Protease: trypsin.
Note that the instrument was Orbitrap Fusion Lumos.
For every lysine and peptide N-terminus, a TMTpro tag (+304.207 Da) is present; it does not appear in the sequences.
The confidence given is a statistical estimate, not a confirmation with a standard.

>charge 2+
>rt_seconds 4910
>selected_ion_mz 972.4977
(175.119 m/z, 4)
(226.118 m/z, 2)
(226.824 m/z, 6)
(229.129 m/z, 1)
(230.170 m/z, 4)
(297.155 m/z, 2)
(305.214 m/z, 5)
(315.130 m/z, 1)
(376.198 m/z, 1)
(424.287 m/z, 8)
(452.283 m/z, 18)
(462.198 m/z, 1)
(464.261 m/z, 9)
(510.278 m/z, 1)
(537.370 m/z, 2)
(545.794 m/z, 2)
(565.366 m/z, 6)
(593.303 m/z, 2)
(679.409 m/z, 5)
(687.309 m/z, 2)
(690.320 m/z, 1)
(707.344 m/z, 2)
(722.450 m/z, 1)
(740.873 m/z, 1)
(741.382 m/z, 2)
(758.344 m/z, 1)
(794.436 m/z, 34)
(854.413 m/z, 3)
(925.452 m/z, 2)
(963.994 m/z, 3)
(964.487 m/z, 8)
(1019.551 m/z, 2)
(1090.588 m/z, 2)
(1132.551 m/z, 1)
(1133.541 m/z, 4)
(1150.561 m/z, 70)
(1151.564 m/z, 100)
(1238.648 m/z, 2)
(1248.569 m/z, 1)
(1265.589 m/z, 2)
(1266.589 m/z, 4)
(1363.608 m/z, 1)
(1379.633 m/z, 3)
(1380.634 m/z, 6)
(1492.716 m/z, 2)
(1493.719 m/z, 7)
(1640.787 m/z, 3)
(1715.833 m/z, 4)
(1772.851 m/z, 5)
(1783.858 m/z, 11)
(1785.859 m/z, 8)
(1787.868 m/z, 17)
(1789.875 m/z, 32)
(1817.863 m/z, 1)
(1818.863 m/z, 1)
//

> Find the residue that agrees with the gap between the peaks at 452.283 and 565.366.
Gap 113.083: leucine or isoleucine (L/I), residue mass 113.084.

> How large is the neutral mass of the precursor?
1942.981 Da, which is the difference m/z − 1.00728 multiplied by 2.

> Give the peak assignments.
* 175.119 = y1 +R
* 464.261 = y4 +AFA
* 593.303 = y5 +E
* 707.344 = y6 +N
* 854.413 = y7 +F
* 925.452 = y8 +A
* 1150.561 = y10 +PQ
* 1265.589 = y11 +D
* 1379.633 = y12 +N
* 690.320 = y12 2+
* 1492.716 = y13 +L
* 452.283 = b1 +F
* 565.366 = b2 +L
* 679.409 = b3 +N
* 794.436 = b4 +D
* 1019.551 = b6 +PQ
* 1090.588 = b7 +A
* 229.129 = y2-NH3
* 376.198 = y3-NH3
* 1132.551 = y10-H2O
* 1133.541 = y10-NH3
* 1248.569 = y11-NH3
* 424.287 = a1
* 537.370 = a2
* 963.994 = precursor-NH3 2+
* 226.118 = int. PQ
* 297.155 = int. PQA
* 315.130 = int. NEA
* 462.198 = int. AFNE
* 687.309 = int. PQAFNE
* 305.214 = intact tag
* 1151.564 = y10 iso1

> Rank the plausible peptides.
FLNDPQAFNEAFAR
Certainty: very high, 99%
Close rivals: none found

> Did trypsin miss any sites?
No missed sites.

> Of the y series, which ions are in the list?
y1, y4, y5, y6, y7, y8, y10, y11, y12 and y13.

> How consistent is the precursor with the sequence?
Taking 972.5004 as the calculated m/z, the error equals -2.8 ppm.